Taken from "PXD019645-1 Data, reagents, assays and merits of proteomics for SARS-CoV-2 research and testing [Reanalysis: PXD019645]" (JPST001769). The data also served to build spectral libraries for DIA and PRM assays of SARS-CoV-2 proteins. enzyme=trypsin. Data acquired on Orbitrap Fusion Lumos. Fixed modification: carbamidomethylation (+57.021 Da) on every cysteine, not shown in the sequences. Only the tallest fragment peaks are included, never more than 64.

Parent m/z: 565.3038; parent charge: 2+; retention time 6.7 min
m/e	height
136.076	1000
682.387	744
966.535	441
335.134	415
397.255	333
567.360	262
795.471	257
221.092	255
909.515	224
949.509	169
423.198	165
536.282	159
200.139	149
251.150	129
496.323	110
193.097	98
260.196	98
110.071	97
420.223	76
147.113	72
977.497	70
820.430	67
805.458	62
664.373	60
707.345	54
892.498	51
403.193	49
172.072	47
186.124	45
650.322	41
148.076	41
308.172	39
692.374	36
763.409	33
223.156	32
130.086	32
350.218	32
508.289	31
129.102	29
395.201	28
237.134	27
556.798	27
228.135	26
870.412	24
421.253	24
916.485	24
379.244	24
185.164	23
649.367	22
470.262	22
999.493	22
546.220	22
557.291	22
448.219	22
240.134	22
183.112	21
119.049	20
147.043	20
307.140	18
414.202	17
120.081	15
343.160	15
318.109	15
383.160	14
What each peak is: 110.071 = immonium H, 129.102 = y1-H2O, 130.086 = y1-NH3, 136.076 = immonium Y, 147.113 = y1, 172.072 = internal GN, 193.097 = a2, 200.139 = internal NI-CO, 221.092 = b2, 223.156 = internal HL-CO, 228.135 = internal NI, 237.134 = internal VH, 251.150 = internal HL, 260.196 = y2, 307.140 = a3, 308.172 = internal AVH, 318.109 = b3-NH3, 335.134 = b3, 343.160 = internal NID, 350.218 = internal VHL, 379.244 = y3-H2O, 397.255 = y3, 420.223 = a4, 421.253 = internal AVHL, 423.198 = internal DAVH, 448.219 = b4, 496.323 = y4, 546.220 = b5-NH3, 567.360 = y5, 664.373 = y6-H2O, 682.387 = y6, 795.471 = y7, 870.412 = b8, 909.515 = y8, 949.509 = y9-NH3, 966.535 = y9
Peptide: YGNIDAVHLK - near certain
Chemical formula: C51H80N14O15; Calculated mass: 1128.5928 Da; Precursor mass error: +0.3 ppm; Observed mass: 1128.593 Da